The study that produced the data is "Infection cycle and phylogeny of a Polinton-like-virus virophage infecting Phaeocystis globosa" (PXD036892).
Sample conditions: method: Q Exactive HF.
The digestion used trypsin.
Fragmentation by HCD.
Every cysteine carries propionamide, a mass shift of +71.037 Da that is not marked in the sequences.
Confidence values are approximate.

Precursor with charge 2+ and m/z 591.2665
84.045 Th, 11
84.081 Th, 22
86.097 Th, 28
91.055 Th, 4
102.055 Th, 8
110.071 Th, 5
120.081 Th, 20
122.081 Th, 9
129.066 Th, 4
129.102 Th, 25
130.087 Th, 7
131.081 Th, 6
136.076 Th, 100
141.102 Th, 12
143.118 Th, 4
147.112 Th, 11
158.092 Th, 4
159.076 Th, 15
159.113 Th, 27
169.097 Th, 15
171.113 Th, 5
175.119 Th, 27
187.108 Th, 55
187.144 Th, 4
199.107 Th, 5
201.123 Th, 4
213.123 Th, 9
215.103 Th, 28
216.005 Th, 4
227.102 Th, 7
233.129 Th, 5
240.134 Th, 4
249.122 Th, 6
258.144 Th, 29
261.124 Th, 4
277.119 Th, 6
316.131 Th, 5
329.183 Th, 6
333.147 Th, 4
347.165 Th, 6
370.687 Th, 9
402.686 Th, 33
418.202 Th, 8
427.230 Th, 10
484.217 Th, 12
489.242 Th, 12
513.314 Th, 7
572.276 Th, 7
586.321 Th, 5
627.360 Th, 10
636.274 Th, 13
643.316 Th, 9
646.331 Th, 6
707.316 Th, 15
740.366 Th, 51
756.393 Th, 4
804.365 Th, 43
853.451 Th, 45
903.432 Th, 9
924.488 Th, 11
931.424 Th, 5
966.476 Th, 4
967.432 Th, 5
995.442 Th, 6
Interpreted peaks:
- y1, 175.119
- y3, 347.165
- y4, 418.202
- y5, 489.242
- y6, 636.274
- y7, 707.316
- y8, 804.365
- y8(2+), 402.686
- y9, 967.432
- y9(2+), 484.217
- b2, 215.103
- y1-NH3, 158.092
- y6-CH4SO, 572.276
- y7-CH4SO, 643.316
- y8-CH4SO, 740.366
- y8-CH4SO(2+), 370.687
- y9-CH4SO, 903.432
- a2, 187.108
- int. AG, 129.066
- int. PA-CO, 141.102
- int. PA, 169.097
- int. YP-CO, 233.129
- int. YP, 261.124
- int. PAM[Oxidation], 316.131
- imm Y, 136.076
Best candidate: DVYPAM[Oxidation]AAGDR
Assignment confidence: almost certain
Elemental formula: C49H76N14O18S | Precursor mass error: +0.1 ppm | Share of listed intensity explained: 55% | Bonds covered: 8 of 10 | Neutral mass: 1180.518 Da